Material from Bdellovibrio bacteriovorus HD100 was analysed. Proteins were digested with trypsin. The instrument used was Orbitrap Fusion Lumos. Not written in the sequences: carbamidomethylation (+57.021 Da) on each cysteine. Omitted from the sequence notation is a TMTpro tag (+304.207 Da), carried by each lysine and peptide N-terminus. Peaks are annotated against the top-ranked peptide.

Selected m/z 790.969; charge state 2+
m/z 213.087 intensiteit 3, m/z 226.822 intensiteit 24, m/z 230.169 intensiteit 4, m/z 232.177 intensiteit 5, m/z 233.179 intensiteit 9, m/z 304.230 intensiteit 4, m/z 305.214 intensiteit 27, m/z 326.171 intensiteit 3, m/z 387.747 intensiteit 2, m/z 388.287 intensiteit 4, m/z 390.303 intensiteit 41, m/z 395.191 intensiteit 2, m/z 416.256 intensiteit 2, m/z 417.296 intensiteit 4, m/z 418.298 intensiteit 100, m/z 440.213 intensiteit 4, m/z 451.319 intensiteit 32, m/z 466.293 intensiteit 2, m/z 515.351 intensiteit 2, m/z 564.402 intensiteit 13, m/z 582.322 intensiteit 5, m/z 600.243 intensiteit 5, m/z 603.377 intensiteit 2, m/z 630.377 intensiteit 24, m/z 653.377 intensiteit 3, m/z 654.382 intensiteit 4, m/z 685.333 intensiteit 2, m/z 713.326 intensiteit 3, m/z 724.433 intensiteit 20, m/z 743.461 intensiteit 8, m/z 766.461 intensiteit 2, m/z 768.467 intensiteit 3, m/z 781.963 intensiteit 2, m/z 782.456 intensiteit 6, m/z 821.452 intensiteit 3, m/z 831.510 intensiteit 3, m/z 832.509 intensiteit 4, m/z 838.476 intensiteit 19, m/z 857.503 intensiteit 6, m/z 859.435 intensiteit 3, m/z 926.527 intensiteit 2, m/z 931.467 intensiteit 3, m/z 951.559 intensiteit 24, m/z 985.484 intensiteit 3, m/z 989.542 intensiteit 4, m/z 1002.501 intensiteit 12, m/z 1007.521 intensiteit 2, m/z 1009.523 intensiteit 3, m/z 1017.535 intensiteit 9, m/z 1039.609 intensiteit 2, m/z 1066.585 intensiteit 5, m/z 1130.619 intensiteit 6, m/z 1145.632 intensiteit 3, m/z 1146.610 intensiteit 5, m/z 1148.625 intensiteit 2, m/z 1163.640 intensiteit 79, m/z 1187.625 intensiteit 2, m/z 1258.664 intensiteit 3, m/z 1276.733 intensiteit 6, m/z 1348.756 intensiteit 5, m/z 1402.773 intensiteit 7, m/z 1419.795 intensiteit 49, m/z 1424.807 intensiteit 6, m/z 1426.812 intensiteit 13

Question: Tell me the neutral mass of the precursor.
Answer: Evaluating 2 × (m/z − 1.00728) gives 1579.923 Da.

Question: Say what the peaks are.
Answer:
internal-PD: 213.087
cleaved tag: 305.214
internal-PDL: 326.171
a1: 390.303
b1: 418.298
internal-PDLN: 440.213
y1: 451.319
b2: 515.351
y2: 564.402
y7++: 582.322
internal-PDLNC: 600.243
b3: 630.377
internal-PDLNCL: 713.326
y3: 724.433
b4: 743.461
precursor-H2O++: 781.963
precursor-NH3++: 782.456
y4-NH3: 821.452
y4: 838.476
b5: 857.503
y5: 951.559
a6: 989.542
b6: 1017.535
y6: 1066.585
b7: 1130.619
y7-H2O: 1145.632
y7-NH3: 1146.610
y7: 1163.640

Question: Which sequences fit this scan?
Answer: LPDLNCLK - 99%

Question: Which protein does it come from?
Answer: Large ribosomal subunit protein uL11 (rplK, P62432), residues 113 to 120.

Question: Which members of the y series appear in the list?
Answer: y1, y2, y3, y4, y5, y6 and y7.

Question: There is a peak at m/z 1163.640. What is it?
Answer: That peak, m/z 1163.640, is y7: the last 7 residues (PDLNCLK), charge 1+.